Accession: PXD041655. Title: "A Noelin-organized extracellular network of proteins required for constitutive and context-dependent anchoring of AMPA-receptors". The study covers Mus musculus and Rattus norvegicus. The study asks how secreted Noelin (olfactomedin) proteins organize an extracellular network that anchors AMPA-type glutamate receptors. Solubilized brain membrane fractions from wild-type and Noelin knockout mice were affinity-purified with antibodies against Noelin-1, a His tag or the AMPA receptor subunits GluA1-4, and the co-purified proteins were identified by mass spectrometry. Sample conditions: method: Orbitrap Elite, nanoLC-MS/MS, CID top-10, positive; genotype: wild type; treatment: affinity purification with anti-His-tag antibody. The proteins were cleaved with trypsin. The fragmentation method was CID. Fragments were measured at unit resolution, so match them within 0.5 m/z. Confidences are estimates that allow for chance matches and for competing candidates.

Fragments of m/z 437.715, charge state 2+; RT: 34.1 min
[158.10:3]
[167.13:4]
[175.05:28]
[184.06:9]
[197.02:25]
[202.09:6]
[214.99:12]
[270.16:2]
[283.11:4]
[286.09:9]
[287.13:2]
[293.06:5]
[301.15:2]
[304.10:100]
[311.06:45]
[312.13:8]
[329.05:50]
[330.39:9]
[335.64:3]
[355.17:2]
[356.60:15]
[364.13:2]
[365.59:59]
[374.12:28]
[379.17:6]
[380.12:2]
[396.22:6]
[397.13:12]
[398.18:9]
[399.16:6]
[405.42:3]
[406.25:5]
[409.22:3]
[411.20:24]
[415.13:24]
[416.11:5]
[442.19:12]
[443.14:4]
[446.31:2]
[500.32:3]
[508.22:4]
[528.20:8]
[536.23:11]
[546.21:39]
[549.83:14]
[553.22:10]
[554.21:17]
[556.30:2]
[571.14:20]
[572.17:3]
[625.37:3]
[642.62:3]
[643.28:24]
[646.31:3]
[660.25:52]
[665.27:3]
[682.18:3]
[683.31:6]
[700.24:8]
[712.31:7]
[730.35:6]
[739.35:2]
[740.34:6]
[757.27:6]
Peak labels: 175.05: y(1), 304.10: y(2), 546.21: y(4), 660.25: y(5), 374.12: y(6)^2, 214.99: b(2), 329.05: b(3), 442.19: b(4), 571.14: b(5), 700.24: b(6), 158.10: y(1)-NH3, 286.09: y(2)-H2O, 415.13: y(3)-H2O, 528.20: y(4)-H2O, 643.28: y(5)-NH3, 730.35: y(6)-NH3, 197.02: b(2)-H2O, 311.06: b(3)-H2O, 553.22: b(5)-H2O, 554.21: b(5)-NH3, 682.18: b(6)-H2O, 683.31: b(6)-NH3, 301.15: a(3), 443.14: b(4) isotope, 572.17: b(5) isotope
Assignment: [Formyl]-VSNLEER (fairly confident)
Modifications: formylation on the N-terminus | Calculated monoisotopic mass: 873.4192 Da | Share of listed intensity explained: 65% | Bonds covered: 6 of 6 | Neutral mass: 873.415 Da | Order not fixed by the main ion series: none